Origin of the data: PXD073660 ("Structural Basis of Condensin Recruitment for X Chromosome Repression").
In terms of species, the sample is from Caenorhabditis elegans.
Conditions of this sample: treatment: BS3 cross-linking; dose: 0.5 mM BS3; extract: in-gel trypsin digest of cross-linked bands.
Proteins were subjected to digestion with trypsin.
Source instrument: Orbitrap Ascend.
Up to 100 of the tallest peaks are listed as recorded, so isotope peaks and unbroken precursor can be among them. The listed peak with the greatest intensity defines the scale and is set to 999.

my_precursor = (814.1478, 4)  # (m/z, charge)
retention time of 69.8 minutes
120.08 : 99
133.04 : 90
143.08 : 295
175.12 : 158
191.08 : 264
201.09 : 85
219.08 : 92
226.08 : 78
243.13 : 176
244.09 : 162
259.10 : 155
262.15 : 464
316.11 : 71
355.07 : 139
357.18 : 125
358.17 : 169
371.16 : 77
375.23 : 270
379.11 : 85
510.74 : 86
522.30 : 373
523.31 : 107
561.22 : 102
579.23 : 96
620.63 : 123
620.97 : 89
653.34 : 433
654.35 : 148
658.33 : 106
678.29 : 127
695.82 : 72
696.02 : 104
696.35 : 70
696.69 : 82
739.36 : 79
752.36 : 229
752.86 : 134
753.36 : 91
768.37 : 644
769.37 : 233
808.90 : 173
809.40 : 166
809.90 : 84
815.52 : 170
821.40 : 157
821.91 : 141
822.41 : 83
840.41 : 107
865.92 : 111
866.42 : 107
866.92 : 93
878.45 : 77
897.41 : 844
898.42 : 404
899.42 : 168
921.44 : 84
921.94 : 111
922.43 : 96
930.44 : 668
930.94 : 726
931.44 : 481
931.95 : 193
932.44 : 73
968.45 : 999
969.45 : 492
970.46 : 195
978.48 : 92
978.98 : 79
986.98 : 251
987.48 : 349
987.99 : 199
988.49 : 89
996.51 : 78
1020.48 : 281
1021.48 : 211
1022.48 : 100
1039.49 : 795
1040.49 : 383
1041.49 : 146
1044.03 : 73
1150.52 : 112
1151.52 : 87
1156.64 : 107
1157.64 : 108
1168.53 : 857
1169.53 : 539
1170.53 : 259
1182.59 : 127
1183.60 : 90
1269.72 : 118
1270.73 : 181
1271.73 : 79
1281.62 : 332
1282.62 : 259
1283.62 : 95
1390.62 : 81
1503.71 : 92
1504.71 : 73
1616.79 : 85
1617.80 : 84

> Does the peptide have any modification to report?
Yes. On the peptide: carbamidomethylation on C3.

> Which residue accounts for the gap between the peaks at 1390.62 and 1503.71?
gap=113.09; residue=leucine or isoleucine (L/I); residue mass=113.08

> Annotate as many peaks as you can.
{"175.12": "y1", "262.15": "y2", "375.23": "y3", "522.30": "y4", "653.34": "y5", "768.37": "y6", "897.41": "y7", "968.45": "y8", "1039.49": "y9", "1168.53": "y10", "1281.62": "y11", "219.08": "b2", "379.11": "b3", "579.23": "b5", "678.29": "b6", "1020.48": "b8", "510.74": "b8++", "1390.62": "b12", "695.82": "b12++", "1503.71": "b13", "752.36": "b13++", "1616.79": "b14", "808.90": "b14++", "865.92": "b15++", "930.44": "b16++", "986.98": "b17++", "1150.52": "y10-H2O", "561.22": "b5-H2O", "921.44": "b16-H2O++", "921.94": "b16-NH3++", "191.08": "a2", "143.08": "internal-AA", "201.09": "internal-EA", "226.08": "internal-NE-H2O", "243.13": "internal-EL", "244.09": "internal-NE", "316.11": "internal-AED", "357.18": "internal-LNE", "371.16": "internal-PSAD", "120.08": "immonium F", "133.04": "immonium C(cam)", "523.31": "y4 M+1", "654.35": "y5 M+1", "752.86": "b13++ M+1", "753.36": "b13++ M+2", "769.37": "y6 M+1", "809.40": "b14++ M+1", "809.90": "b14++ M+2", "866.42": "b15++ M+1", "866.92": "b15++ M+2", "898.42": "y7 M+1", "899.42": "y7 M+2", "922.43": "b16-NH3++ M+1", "930.94": "b16++ M+1", "931.44": "b16++ M+2", "931.95": "b16++ M+3", "969.45": "y8 M+1", "970.46": "y8 M+2", "987.48": "b17++ M+1", "987.99": "b17++ M+2", "988.49": "b17++ M+3", "1021.48": "b8 M+1", "1022.48": "b8 M+2", "1040.49": "y9 M+1", "1041.49": "y9 M+2", "1151.52": "y10-H2O M+1", "1169.53": "y10 M+1", "1170.53": "y10 M+2", "1282.62": "y11 M+1", "1283.62": "y11 M+2", "1504.71": "b13 M+1", "1617.80": "b14 M+1"}

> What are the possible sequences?
SMC(+57.02)SLVWRPSADILNELIEAAEDMFISR
Posterior probability: 99%
Lower-ranked matches: nothing close

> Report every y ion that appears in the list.
y1, y2, y3, y4, y5, y6, y7, y8, y9, y10 and y11.

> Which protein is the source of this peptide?
Condensin complex subunit 1 (dpy-28, Q9U2M1), residues 740 to 767.